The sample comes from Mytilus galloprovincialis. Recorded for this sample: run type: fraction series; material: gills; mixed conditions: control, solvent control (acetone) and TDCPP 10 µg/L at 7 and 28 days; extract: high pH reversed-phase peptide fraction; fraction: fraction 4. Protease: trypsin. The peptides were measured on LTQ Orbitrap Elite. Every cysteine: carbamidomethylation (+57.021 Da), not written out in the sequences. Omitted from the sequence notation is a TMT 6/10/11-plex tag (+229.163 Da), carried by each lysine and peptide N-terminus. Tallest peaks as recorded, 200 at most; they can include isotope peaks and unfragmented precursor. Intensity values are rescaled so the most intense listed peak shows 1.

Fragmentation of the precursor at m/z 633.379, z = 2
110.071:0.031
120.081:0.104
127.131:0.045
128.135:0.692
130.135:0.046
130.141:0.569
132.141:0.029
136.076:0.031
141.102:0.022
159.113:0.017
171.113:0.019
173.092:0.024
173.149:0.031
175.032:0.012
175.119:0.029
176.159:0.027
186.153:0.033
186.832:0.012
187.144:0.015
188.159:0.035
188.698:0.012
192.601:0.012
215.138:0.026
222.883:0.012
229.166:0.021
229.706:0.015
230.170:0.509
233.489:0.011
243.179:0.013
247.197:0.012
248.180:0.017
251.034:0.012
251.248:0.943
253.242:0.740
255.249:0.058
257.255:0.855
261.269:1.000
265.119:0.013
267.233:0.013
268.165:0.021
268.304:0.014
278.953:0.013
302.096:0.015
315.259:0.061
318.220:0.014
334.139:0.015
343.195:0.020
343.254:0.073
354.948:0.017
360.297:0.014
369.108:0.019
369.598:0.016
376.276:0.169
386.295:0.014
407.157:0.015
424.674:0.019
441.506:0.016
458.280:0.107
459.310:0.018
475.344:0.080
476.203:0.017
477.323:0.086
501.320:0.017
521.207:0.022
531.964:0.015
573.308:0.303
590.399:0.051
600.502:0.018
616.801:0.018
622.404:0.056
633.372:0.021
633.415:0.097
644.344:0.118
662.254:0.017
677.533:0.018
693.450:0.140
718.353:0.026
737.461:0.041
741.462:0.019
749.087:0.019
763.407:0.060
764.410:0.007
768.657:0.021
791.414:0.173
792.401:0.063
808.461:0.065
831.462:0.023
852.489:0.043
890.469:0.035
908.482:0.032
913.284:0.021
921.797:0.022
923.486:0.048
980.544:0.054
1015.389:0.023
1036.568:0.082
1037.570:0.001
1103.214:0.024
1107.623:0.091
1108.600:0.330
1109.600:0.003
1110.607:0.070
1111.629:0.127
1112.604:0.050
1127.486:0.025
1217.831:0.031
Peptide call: LDDAFVK
Assignment confidence: 0.99
Also possible: none
Modified residues: only the fixed ones; Elemental formula: C53[13C]8H98N10[15N]2O16; Monoisotopic mass: 1264.7433 Da; Explained intensity: 34%; Backbone bonds with an ion: 6 of 6; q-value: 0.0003; Species: Mytilus galloprovincialis; Neutral mass: 1264.743 Da
Marked peaks:
  376.276 y_1
  475.344 y_2
  622.404 y_3
  693.450 y_4
  343.254 b_1
  458.280 b_2
  573.308 b_3
  644.344 b_4
  791.414 b_5
  890.469 b_6
  315.259 a_1
  120.081 imm(F)
  230.170 tag ion
  127.131 tag reporter
  128.135 tag reporter
  130.135 tag reporter
  130.141 tag reporter